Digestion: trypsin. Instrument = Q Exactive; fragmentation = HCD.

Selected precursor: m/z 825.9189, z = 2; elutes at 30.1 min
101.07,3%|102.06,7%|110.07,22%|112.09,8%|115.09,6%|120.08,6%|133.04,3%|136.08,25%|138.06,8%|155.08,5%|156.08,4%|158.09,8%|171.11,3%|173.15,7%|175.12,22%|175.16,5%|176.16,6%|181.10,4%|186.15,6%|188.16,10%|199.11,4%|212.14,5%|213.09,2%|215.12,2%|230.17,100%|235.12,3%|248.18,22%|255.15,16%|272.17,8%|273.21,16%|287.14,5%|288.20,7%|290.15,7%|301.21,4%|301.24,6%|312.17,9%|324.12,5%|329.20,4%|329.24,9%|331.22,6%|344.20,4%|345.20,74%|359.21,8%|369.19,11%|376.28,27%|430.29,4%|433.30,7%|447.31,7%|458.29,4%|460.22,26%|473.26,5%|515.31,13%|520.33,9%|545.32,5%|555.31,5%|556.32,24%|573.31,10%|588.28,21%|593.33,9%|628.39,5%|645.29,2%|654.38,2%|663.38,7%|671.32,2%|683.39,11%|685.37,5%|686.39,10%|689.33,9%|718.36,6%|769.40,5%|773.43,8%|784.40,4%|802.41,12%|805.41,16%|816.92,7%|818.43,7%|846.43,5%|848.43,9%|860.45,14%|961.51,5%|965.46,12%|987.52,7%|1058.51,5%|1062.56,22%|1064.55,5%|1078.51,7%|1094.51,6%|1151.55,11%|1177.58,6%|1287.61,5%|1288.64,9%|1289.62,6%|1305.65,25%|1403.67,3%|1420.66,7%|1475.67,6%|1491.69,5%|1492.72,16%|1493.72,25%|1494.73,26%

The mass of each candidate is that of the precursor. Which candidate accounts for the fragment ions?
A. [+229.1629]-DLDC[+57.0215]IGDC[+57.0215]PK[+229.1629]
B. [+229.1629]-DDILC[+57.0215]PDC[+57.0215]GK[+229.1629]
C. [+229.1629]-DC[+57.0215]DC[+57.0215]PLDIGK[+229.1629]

B, which is [+229.1629]-DDILC[+57.0215]PDC[+57.0215]GK[+229.1629]. Matched b and y ions per candidate: 7 for A, 11 for B and 3 for C.

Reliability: 99%
Ion assignments: 376.28 = y1, 433.30 = y2, 593.33 = y3, 805.41 = y5, 1078.51 = y7, 345.20 = b1, 460.22 = b2, 573.31 = b3, 686.39 = b4, 846.43 = b5, 1058.51 = b7, 1288.64 = y9-H2O, 1289.62 = y9-NH3, 545.32 = a3, 818.43 = a5, 133.04 = imm C(cam), 230.17 = whole tag